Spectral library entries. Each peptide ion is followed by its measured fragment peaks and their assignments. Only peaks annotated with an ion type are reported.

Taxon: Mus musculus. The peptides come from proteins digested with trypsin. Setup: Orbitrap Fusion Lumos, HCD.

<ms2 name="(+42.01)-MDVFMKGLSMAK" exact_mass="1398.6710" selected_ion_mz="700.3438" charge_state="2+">
<mz>388.154 1012.528 289.085 606.327 865.461 734.422 129.102 174.058 360.158 535.221 147.112 218.149 436.222 187.107 146.063 506.769 130.086 588.314 613.818 1226.620 556.305 349.189 1111.593 362.170 200.138 260.142 219.149 247.144 851.384 215.102 716.412 433.233 964.458 549.306 201.123 240.136 994.524 258.145 691.335</mz>
<relInt>10000 8852 8104 7099 6418 5698 5376 4970 4288 3981 3951 3621 3014 2893 2591 2411 1975 1790 1713 1355 1157 1095 980 902 861 859 788 699 672 664 634 624 568 547 527 514 505 485 482</relInt>
<ion>"b3" "y9" "b2" "y6" "y8" "y7" "y1-H2O" "b1" "a3" "b4" "y1" "y2" "y4" "internal DV-CO" "a1" "y9 2+" "y1-NH3" "y6-H2O" "y11 2+" "y11" "y10 2+" "y3" "y10" "internal DVF" "y2-H2O" "internal MK" "internal VF-CO" "internal VF" "b7" "internal DV" "y7-H2O" "y8 2+" "b8" "y5" "y2-NH3" "internal GLS-H2O" "y9-H2O" "internal GLS" "prec-H2O 2+"</ion>
</ms2>
Assignment confidence: very high, 99%

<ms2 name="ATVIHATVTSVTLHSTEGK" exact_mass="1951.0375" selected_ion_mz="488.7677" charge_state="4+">
<mz>658.317 872.443 521.258 204.134 173.092 329.661 771.396 209.103 523.277 350.217 436.726 1058.556 251.150 580.306 971.510 1159.605 522.310 254.150 451.266</mz>
<relInt>10000 8584 7085 5967 5781 5254 4563 4082 3796 3152 2856 2664 2399 2378 2372 2278 2274 2262 2059</relInt>
<ion>"y6" "y8" "y5" "y2" "b2" "y6 2+" "y7" "y4-NH3 2+" "y15 3+" "internal VIH" "y8 2+" "y10" "internal IH" "y11 2+" "y9" "y11" "b5" "b3-H2O" "internal TVIH"</ion>
</ms2>
Assignment confidence: very high, 99%

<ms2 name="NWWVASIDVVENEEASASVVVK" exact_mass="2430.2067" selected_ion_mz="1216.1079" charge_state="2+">
<mz>487.209 301.129 273.134 159.092 1574.782 1360.697 1774.925 345.251 1261.602 586.278 1459.769 689.415 1132.563 760.452 531.354 657.309</mz>
<relInt>10000 5376 4727 4504 4500 3779 2505 2009 1974 1903 1835 1759 1687 1593 1571 1562</relInt>
<ion>"b3" "b2" "a2" "immonium W" "y15" "y13" "y17" "y3" "y12" "b4" "y14" "y7" "y11" "y8" "y5" "b5"</ion>
</ms2>
Assignment confidence: very high, 99%